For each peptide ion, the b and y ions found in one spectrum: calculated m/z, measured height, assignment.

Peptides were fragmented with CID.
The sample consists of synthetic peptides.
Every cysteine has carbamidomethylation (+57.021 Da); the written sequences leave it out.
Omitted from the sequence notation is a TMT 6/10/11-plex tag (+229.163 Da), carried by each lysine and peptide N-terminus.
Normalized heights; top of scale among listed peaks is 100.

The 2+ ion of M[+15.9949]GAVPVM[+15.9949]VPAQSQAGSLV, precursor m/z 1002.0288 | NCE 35
377.206   2 [b1+], 434.227   1 [b2+], 446.261   1 [y5+], 505.264   12 [b3+],
604.333   100 [b4+], 661.352   4 [y7+], 789.410   2 [y8+], 800.454   17 [b6+],
947.489   8 [b7+], 957.500   38 [y10+], 1046.558   50 [b8+], 1056.568   6 [y11+],
1203.604   7 [y12+], 1214.647   3 [b10+], 1342.706   6 [b11+], 1399.725   54 [y14+],
1429.738   2 [b12+], 1498.793   2 [y15+], 1557.797   2 [b13+]

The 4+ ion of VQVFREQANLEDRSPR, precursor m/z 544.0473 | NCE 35
175.119   5 [y1+], 258.156   81 [y4++], 272.172   10 [y2+], 329.239   8 [b1+],
359.204   20 [y3+], 380.191   2 [y6++], 430.271   10 [b5++], 457.297   25 [b2+],
490.918   3 [y12+++], 493.754   5 [y8++], 494.793   14 [b6++], 515.305   5 [y4+],
556.366   22 [b3+], 572.964   3 [y14+++], 593.302   19 [y10++], 605.662   10 [b13+++],
615.650   17 [y15+++], 630.332   2 [y5+], 634.673   3 [b14+++], 657.823   31 [y11++],
667.023   14 [b15+++], 703.434   7 [b4+], 707.904   24 [b10++], 759.374   22 [y6+],
772.425   100 [b11++], 829.939   75 [b12++]

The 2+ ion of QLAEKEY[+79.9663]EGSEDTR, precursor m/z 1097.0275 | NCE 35
358.229   5 [b1+], 391.194   3 [y3+], 471.313   11 [b2+], 518.685   2 [y8++],
520.236   2 [y4+], 542.350   25 [b3+], 607.268   5 [y5+], 664.290   34 [y6+],
671.393   19 [b4+], 700.865   6 [b7++], 761.835   11 [y10++], 765.386   7 [b8++],
793.332   15 [y7+], 793.897   4 [b9++], 826.356   3 [y11++], 861.875   15 [y12++],
918.417   26 [y13++], 959.448   4 [b12++], 1009.972   34 [b13++], 1028.651   19 [b5+],
1036.362   38 [y8+], 1157.693   29 [b6+], 1400.723   8 [b7+], 1522.662   13 [y10+],
1529.765   26 [b8+], 1586.787   2 [b9+], 1651.705   4 [y11+], 1673.819   2 [b10+],
1722.742   16 [y12+], 1802.861   8 [b11+], 1835.826   4 [y13+], 1917.888   100 [b12+]

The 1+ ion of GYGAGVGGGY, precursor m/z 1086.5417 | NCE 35
450.255   26 [b2+], 507.276   34 [b3+], 509.235   2 [y6+], 578.314   55 [b4+],
580.273   2 [y7+], 635.335   95 [b5+], 637.294   4 [y8+], 734.403   100 [b6+],
791.425   54 [b7+], 800.357   8 [y9+], 848.446   46 [b8+], 905.468   53 [b9+]

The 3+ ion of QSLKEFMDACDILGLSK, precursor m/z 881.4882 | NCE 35
358.229   4 [b1+], 376.276   20 [y1+], 430.294   1 [y6++], 445.261   2 [b2+],
458.305   5 [b4++], 463.308   24 [y2+], 522.826   14 [b5++], 558.345   6 [b3+],
567.823   1 [y8++], 576.392   15 [y3+], 596.361   15 [b6++], 603.342   3 [y9++],
633.413   62 [y4+], 660.855   31 [y10++], 661.881   19 [b7++], 719.394   90 [b8++],
726.375   10 [y11++], 746.497   54 [y5+], 754.913   14 [b9++], 799.910   9 [y12++],
834.928   16 [b10++], 859.581   100 [y6+], 864.431   13 [y13++], 892.442   97 [b11++],
915.603   8 [b4+], 948.984   55 [b12++], 974.608   13 [y7+], 1005.526   78 [b13++],
1034.036   33 [b14++], 1043.060   9 [y14++], 1044.645   5 [b5+], 1090.578   29 [b15++],
1099.602   6 [y15++], 1134.094   14 [b16++], 1134.639   19 [y8+], 1143.118   12 [y16++],
1191.714   4 [b6+], 1205.676   35 [y9+], 1320.703   36 [y10+], 1322.754   14 [b7+],
1437.781   4 [b8+], 1451.744   3 [y11+], 1508.818   2 [b9+], 1598.812   2 [y12+],
1783.876   2 [b11+]